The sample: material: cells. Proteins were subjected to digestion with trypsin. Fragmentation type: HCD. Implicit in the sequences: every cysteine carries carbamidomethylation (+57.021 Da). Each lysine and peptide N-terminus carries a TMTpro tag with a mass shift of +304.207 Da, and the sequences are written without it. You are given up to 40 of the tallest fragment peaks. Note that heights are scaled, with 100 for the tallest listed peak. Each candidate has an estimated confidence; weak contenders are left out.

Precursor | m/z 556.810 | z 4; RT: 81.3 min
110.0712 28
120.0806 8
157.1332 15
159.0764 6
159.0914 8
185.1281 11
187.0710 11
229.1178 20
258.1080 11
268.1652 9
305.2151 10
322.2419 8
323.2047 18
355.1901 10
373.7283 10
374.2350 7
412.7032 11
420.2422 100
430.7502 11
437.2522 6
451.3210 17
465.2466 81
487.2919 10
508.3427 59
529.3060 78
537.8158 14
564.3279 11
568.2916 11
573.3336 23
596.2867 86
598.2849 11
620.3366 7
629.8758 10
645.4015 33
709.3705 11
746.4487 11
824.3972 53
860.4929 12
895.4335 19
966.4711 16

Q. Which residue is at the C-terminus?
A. That is lysine (K).

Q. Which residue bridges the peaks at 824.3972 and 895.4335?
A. Between the peaks lies a gap of 71.0363, matching alanine (A), for which the residue mass is 71.0371.

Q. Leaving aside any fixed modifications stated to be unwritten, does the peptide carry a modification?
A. No modification to report.

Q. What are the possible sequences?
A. CMLDAALATLNTHGK
Confidence: very strong, 99%
Other candidates: -

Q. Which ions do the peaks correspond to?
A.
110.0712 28 H immonium
120.0806 8 unknown
157.1332 15 int AL-CO
159.0764 6 int DA-CO
159.0914 8 unknown
185.1281 11 int AL
187.0710 11 int DA
229.1178 20 int LD
258.1080 11 int DAA
268.1652 9 unknown
305.2151 10 tag ion
322.2419 8 unknown
323.2047 18 y3++
355.1901 10 unknown
373.7283 10 y4++
374.2350 7 unknown
412.7032 11 unknown
420.2422 100 unknown
430.7502 11 y5++
437.2522 6 a1+
451.3210 17 y1+
465.2466 81 b1+
487.2919 10 y6++
508.3427 59 y2+
529.3060 78 y7-NH3++
537.8158 14 y7++
564.3279 11 y8-H2O++
568.2916 11 a2+
573.3336 23 y8++
596.2867 86 b2+
598.2849 11 unknown
620.3366 7 unknown
629.8758 10 y9++
645.4015 33 y3+
709.3705 11 b3+
746.4487 11 y4+
824.3972 53 b4+
860.4929 12 y5+
895.4335 19 b5+
966.4711 16 b6+

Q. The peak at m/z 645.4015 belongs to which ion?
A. m/z 645.4015 is y3+: the last 3 residues (HGK), charge 1+.

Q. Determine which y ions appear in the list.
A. y1, y2, y3, y4, y5, y6, y7, y8 and y9.

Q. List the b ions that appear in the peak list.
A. b1, b2, b3, b4, b5 and b6.